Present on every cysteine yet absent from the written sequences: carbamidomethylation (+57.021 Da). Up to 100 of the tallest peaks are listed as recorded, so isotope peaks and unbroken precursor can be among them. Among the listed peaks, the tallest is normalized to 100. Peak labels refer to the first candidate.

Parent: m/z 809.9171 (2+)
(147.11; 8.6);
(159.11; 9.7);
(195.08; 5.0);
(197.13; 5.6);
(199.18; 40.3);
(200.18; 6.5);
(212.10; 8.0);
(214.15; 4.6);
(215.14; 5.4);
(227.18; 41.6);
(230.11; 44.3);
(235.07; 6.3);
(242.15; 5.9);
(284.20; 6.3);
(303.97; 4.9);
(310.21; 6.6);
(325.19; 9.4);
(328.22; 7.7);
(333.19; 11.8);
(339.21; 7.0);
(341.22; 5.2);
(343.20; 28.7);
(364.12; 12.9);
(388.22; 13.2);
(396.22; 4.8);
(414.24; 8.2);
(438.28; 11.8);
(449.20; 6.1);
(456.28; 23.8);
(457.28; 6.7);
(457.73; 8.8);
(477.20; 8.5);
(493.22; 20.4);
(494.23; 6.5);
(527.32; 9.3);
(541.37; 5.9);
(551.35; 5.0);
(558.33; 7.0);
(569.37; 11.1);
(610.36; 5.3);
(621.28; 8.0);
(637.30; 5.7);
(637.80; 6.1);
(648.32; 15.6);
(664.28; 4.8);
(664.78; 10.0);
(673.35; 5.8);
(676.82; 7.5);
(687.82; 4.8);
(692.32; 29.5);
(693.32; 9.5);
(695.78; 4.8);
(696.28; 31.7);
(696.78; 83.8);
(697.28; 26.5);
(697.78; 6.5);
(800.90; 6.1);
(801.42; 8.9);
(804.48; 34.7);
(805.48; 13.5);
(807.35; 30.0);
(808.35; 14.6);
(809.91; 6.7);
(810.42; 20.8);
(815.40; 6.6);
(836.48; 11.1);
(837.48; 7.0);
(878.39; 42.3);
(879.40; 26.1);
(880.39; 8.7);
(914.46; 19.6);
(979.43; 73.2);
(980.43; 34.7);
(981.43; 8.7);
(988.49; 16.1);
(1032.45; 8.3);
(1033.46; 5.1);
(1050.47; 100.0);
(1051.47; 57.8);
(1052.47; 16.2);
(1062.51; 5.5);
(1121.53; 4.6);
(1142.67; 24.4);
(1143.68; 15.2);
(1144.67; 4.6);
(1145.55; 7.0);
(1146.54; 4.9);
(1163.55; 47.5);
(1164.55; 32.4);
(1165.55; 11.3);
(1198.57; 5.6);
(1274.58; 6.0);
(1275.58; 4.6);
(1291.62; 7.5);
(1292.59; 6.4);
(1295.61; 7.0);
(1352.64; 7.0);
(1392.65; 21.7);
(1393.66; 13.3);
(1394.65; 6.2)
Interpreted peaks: y1 at 147.11; y2 at 333.19; y3 at 493.22; y4 at 621.28; y5 at 692.32; y6 at 807.35; y7 at 878.39; y8 at 979.43; y9 at 1050.47; y10 at 1163.55; y11 at 1291.62; b2 at 227.18; b3 at 328.22; b4 at 456.28; b5 at 569.37; y9-H2O at 1032.45; y11-NH3 at 1274.58; y11-H2O++ at 637.30; b3-H2O at 310.21; b4-H2O at 438.28; b5-H2O at 551.35; a2 at 199.18; a5 at 541.37; internal LT-H2O at 197.13; internal TQ-H2O at 212.10; internal QL-CO at 214.15; internal LT at 215.14; internal TQ at 230.11; internal QL at 242.15; internal LTQ-H2O at 325.19; internal LTQ at 343.20; internal TQLA at 414.24; a2 13C at 200.18; b4 13C at 457.28; y3 13C at 494.23; y11-H2O++ 13C at 637.80; y5 13C at 693.32; y6 13C at 808.35; y7 13C at 879.40; y8 13C at 980.43; y9-H2O 13C at 1033.46; y9 13C at 1051.47; y9 13C2 at 1052.47; y10 13C at 1164.55; y10 13C2 at 1165.55; y11-NH3 13C at 1275.58
Top candidate: ILTQLATADAQCWK, 99%
Elemental formula: C71H115N19O22S
Matched intensity: 59%
Bonds covered: 12 of 13
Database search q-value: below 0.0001

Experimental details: Sample organism: Bos taurus. Sample conditions: material: testes parenchyma. Proteins were proteolysed with trypsin. MS/MS on Q Exactive, fragmentation by HCD.